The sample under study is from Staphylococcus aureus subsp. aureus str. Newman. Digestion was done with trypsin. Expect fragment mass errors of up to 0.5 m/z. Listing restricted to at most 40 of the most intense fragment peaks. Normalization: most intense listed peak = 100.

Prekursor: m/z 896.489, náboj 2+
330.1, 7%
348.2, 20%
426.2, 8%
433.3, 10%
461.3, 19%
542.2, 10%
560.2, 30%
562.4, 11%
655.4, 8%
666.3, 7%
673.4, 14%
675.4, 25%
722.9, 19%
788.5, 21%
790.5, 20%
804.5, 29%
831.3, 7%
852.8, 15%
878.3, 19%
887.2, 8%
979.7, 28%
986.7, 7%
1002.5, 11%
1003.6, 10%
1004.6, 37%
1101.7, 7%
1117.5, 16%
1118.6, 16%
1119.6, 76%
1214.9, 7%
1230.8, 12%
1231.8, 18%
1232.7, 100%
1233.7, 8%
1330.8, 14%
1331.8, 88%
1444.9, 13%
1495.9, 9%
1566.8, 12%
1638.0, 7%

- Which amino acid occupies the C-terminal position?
  Lysine, i.e. K.

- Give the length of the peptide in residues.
  16 residues long.

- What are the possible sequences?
  SPYIVLDDVDIK[+8.0142]EAAK[+8.0142]
Estimated probability: 0.99

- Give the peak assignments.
  330.1	b3-H2O
348.2	b3
426.2	y4
433.3	a4
461.3	b4
542.2	b5-H2O
560.2	b5 or y10++
562.4	y5
655.4	b6-H2O
666.3	y12++
673.4	b6
675.4	y6
722.9	y13++
788.5	b7
790.5	y7
804.5	y14++
986.7	y9-H2O
1002.5	b9
1004.6	y9
1101.7	y10-H2O
1117.5	b10
1119.6	y10
1214.9	y11-H2O
1232.7	y11
1233.7	y11 iso1
1331.8	y12
1444.9	y13
1495.9	b13
1566.8	b14
1638.0	b15

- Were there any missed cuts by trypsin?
  None.

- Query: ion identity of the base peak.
  The peak at m/z 1232.7 is y11: the last 11 residues (LDDVDIKEAAK), charge 1+.

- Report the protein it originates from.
  Putative aldehyde dehydrogenase (SAV2122, Q99SD6), residues 250 to 265.